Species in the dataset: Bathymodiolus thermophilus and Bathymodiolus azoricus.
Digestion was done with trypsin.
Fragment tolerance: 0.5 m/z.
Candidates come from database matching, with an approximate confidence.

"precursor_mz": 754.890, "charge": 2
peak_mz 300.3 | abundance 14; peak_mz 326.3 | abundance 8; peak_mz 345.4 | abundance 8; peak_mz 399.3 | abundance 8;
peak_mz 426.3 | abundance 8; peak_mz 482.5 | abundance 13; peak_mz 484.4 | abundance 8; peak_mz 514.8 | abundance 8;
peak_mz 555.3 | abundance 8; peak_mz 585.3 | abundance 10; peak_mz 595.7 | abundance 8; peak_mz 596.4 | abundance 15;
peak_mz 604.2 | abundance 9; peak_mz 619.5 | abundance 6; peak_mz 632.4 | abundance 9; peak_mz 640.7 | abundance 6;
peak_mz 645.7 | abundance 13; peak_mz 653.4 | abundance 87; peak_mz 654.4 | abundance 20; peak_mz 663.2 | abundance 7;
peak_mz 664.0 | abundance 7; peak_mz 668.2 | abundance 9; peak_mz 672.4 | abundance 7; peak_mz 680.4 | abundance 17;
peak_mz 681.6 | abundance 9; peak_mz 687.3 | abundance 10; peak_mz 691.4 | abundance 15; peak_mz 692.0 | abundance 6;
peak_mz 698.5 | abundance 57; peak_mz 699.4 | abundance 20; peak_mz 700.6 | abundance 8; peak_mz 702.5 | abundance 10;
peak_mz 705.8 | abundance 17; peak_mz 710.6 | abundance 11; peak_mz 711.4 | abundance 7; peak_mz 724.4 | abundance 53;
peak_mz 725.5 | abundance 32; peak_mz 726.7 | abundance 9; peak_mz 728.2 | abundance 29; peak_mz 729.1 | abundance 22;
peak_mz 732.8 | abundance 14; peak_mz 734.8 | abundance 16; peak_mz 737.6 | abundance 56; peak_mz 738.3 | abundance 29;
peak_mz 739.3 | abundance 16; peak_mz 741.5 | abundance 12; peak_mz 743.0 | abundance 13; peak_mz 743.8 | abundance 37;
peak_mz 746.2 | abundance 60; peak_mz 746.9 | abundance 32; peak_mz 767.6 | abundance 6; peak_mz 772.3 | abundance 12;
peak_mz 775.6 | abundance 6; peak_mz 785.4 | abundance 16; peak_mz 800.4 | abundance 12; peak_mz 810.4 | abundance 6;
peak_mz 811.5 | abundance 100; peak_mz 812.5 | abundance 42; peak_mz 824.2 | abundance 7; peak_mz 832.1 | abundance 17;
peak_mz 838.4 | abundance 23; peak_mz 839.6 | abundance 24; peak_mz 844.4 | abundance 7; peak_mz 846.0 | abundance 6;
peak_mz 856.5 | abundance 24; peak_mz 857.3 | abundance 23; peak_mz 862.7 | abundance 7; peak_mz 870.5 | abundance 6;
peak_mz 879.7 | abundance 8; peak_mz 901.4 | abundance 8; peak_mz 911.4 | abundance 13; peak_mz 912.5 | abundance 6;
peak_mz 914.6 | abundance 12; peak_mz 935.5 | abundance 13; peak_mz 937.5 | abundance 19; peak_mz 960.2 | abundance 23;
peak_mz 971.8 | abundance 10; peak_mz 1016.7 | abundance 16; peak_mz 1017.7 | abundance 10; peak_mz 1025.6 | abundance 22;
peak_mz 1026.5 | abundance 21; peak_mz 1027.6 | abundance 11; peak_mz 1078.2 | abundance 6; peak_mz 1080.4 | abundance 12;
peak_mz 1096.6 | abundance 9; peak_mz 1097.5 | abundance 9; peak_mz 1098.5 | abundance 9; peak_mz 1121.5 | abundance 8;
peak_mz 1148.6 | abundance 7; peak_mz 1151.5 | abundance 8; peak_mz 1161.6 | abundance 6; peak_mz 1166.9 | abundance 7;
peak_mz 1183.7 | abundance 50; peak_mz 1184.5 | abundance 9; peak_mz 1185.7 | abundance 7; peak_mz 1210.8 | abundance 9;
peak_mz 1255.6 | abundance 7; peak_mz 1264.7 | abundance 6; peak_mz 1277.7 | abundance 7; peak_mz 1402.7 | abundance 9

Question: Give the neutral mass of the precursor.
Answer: Result 1507.765 Da; calc: (m/z − 1.00728) × 2.

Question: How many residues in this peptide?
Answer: Residues: 16.

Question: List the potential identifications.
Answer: AVDLADISAGNGVVAH
Est. probability: 99%

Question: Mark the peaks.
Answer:
m/z 326.3: y3
m/z 399.3: b4
m/z 585.3: b6
m/z 596.4: y6
m/z 653.4: y7
m/z 654.4: y7 13C
m/z 680.4: b7-H2O
m/z 681.6: b7-H2O 13C
m/z 698.5: b7
m/z 699.4: b7 13C
m/z 724.4: y8
m/z 725.5: y8 13C
m/z 746.2: parent-H2O(2+)
m/z 767.6: b8-H2O
m/z 785.4: b8
m/z 811.5: y9
m/z 812.5: y9 13C
m/z 838.4: b9-H2O
m/z 856.5: b9
m/z 1183.7: b13
m/z 1184.5: b13 13C
m/z 1264.7: b14-H2O

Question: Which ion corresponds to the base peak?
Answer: m/z 811.5, ion y9, the last 9 residues (SAGNGVVAH), charge 1+.

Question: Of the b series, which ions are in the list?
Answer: b4, b6, b7, b8, b9 and b13.

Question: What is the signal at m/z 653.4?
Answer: Ion: y7. m/z: 653.4. Corresponds to the last 7 residues (GNGVVAH), charge 1+.

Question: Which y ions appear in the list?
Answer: y3, y6, y7, y8 and y9.